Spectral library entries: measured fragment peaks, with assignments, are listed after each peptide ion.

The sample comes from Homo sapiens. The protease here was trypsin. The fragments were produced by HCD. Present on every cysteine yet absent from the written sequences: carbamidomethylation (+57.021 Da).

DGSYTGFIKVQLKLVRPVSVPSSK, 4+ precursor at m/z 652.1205
120.0805 32 Imm-F
129.1014 71 y1-H2O
130.0857 10 y1-NH3
136.0749 83 Imm-Y
145.0601 11 a2
147.1118 25 y1
173.0549 28 b2
173.1275 100
201.1220 61
223.1065 11
234.1435 22 y2
242.0754 11 b3-H2O
246.1797 10
260.0860 34 b3
306.1421 22 internal-TGF
316.1489 70
355.0679 22
418.2271 61 y4
446.2623 11
584.8539 20 y11++
587.3473 10 y21++++
626.7294 22 y17+++
675.7529 11 y18+++
676.4245 10
694.7596 52 y19+++
728.4413 67 y20+++
759.4589 10
760.9686 13
769.4707 26 y14++
782.7894 26 y21+++
783.1351 26
800.4453 11 y8
812.4891 10
819.0051 46 y15++
874.4833 71
883.0477 10 y16++
883.5497 13 y16++ isotope
884.0555 22 y16++ 2nd isotope
987.5807 23
1102.5984 28
Assignment confidence: very strong, 99%